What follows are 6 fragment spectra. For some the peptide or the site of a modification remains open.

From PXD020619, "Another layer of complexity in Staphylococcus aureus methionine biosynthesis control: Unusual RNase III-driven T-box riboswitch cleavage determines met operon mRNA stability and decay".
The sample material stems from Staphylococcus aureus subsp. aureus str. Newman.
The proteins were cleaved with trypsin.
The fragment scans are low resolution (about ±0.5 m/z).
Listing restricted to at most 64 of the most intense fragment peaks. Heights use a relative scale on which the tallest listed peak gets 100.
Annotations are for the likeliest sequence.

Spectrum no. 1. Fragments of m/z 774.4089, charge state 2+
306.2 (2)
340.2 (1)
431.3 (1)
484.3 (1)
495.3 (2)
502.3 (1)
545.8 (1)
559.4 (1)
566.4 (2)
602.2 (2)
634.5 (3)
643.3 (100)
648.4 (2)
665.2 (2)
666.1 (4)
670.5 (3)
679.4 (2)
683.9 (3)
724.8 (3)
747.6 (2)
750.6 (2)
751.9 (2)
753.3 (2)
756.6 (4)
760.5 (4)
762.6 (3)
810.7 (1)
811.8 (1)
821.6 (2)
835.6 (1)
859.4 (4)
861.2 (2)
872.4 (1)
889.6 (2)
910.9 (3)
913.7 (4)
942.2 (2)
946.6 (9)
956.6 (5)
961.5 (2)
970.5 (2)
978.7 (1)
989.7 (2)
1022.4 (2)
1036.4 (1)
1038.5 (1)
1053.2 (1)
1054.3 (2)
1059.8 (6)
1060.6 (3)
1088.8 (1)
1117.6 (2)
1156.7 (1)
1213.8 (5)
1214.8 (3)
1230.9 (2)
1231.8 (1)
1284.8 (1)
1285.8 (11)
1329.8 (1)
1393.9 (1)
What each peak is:
- 643.3: y11++
- 1285.8: y11
- 946.6: y8
- 859.4: y7
- 724.8: y12++
- 634.5: y11-H2O++
Candidate: VYPELSVEEAYIK[+8.0142] (confidence 99%)
From protein: Aminopeptidase PepS (pepS, A0A0H3K9D2)
Location: 161-173

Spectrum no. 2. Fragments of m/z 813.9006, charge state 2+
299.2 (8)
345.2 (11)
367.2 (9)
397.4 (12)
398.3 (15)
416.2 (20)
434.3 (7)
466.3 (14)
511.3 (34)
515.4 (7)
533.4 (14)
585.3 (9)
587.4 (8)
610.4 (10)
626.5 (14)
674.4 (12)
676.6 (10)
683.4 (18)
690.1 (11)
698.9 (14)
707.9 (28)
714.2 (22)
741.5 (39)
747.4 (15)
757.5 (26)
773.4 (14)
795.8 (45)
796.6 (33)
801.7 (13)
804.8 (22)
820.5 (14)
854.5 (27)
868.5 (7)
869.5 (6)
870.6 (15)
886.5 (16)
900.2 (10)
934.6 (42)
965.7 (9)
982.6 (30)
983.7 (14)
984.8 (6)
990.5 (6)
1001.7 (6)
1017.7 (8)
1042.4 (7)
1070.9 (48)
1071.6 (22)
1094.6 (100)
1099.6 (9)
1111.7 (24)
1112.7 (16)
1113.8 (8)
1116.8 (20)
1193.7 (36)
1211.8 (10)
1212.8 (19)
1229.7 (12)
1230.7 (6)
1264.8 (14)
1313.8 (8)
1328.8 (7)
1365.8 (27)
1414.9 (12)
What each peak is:
- 1094.6: y9
- 934.6: y8
- 1193.7: y10
- 511.3: y4
- 1365.8: y12
- 804.8: p-H2O++
- 416.2: b4-H2O
- 1116.8: b10
- 1212.8: b11-H2O
- 683.4: y12++
- 886.5: b8-H2O
- 820.5: y7
- 1264.8: y11
- 533.4: b5
- 397.4: y3
- 610.4: y5
- 1099.6: b10-NH3
- 1017.7: b9
- 434.3: b4
- 515.4: b5-H2O
- 1230.7: b11
Candidate: [+57.0215]-GFTAVC[+57.0215]NPLVNSYK (confidence 65%)

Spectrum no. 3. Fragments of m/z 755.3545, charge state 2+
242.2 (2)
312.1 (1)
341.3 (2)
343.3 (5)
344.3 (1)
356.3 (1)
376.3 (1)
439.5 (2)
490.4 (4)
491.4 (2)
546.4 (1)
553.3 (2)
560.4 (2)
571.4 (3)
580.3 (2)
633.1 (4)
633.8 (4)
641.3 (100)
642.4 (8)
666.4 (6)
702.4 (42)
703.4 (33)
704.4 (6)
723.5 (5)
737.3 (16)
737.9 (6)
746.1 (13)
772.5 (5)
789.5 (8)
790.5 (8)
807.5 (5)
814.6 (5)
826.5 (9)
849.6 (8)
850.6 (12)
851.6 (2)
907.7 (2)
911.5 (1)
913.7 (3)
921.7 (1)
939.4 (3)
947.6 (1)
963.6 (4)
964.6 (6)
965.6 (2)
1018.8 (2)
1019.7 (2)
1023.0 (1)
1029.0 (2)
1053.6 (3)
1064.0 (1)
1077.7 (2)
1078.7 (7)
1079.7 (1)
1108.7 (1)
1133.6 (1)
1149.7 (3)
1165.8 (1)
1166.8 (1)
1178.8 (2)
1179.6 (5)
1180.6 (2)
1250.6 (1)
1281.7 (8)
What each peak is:
- 641.3: y10++
- 746.1: p-H2O++
- 826.5: y6
- 1281.7: y10
- 666.4: b6-H2O
- 1053.6: y8
- 571.4: b5
- 939.4: y7
Candidate: EVPMNLYYETDK[+8.0142] (confidence 30%)

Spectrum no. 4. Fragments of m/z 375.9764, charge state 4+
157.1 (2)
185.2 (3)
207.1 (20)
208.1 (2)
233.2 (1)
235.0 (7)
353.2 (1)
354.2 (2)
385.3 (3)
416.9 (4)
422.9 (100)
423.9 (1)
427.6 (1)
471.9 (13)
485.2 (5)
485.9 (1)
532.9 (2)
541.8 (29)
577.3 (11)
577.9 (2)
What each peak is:
- 422.9: y11+++
- 541.8: y9++
- 207.1: a2
- 471.9: y12+++
- 577.3: y10++
- 235.0: b2
- 485.2: y8++
- 385.3: y10+++
- 532.9: y9-H2O++
Candidate: SFLALDK[+8.0142]ENAIK[+8.0142]K[+8.0142] (confidence 99%)
From protein: Glutamyl-tRNA(Gln) amidotransferase subunit A (gatA, A6QIC8)
Location: 42-54

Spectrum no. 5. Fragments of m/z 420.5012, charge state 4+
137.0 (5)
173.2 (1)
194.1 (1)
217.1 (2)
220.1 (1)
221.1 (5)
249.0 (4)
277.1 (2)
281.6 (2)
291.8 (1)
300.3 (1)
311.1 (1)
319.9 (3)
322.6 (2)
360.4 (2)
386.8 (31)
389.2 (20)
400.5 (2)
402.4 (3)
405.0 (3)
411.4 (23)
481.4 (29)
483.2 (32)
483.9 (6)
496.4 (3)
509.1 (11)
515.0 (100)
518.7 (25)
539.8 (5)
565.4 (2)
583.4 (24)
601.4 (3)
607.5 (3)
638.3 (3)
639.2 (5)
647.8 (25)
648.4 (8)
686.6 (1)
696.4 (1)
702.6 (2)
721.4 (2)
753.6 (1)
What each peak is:
- 515.0: y13+++
- 483.2: y8++
- 481.4: y12+++
- 647.8: y11++
- 583.4: y10++ or b5-H2O
- 509.1: y13-H2O+++
- 221.1: b2-NH3
- 539.8: y9++
- 496.4: b4-H2O
- 601.4: b5
- 360.4: y9+++
Candidate: K[+8.0142]TFESIGK[+8.0142]PLPNR[+10.0083]R[+10.0083] (confidence 99%)

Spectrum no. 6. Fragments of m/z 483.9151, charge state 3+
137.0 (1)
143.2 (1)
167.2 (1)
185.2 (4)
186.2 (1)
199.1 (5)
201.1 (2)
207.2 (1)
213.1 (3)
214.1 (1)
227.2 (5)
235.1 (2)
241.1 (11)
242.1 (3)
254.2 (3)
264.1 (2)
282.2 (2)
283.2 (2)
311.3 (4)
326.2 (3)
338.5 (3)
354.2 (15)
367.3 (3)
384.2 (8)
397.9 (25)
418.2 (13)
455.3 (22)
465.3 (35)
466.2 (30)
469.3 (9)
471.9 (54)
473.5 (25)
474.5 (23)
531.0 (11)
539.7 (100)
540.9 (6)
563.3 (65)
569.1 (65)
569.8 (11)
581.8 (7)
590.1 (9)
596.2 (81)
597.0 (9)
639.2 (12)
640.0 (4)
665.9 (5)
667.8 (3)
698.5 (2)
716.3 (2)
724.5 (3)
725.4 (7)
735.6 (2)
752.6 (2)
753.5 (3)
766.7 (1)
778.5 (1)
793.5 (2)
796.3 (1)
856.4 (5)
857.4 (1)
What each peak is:
- 539.7: y9++
- 596.2: y10++
- 473.5: y8-H2O++
- 397.9: y10+++
- 354.2: b3-H2O
- 418.2: y7++
- 639.2: b11-H2O++
- 531.0: y9-H2O++
- 241.1: b2-H2O
- 469.3: b4-H2O
- 311.3: y5++
- 716.3: b6
Candidate: EELDQTLTDLHK[+8.0142] (confidence 85%)
From protein: 5-methyltetrahydropteroyltriglutamate--homocysteine methyltransferase (metE, A6QE38)
Location: 35-46